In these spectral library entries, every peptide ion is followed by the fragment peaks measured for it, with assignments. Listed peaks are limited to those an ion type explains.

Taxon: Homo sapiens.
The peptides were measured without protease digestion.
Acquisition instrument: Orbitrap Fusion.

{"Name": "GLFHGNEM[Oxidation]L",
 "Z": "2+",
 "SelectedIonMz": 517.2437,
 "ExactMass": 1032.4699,
 "peak_list": [[84.044,1.68,"imm. E-H2O"],[86.096,19.87,"imm. L/I"],[110.071,9.34,"imm. H"],[120.080,9.44,"imm. F"],[132.101,5.11,"y1"],[143.117,8.36,"a2"],[171.112,2.27,"b2"],[215.138,3.11,"y2-CH4SO"],[279.137,3.69,"y2"],[309.130,1.55,"int. HGN"],[427.246,2.14,"a4"],[438.174,1.36,"int. HGNE"],[442.688,1.20,"b8-H2O++"],[455.241,3.53,"b4"],[456.199,1.08,"int. FHGN"],[512.262,2.21,"b5"],[515.246,3.12,"y5-CH4SO"],[598.311,1.02,"a6"],[609.278,1.00,"b6-NH3"],[626.305,7.17,"b6"],[652.306,8.24,"y6-CH4SO"],[727.353,2.00,"a7"],[737.333,1.01,"b7-H2O"],[738.325,1.22,"b7-NH3"],[755.348,21.94,"b7"],[799.374,6.22,"y7-CH4SO"],[838.383,10.06,"b8-CH4SO"],[863.373,3.96,"y7"],[885.361,7.73,"b8-NH3"],[902.385,48.61,"b8"],[1033.479,100.00,"p"]]}
Conf.: near certain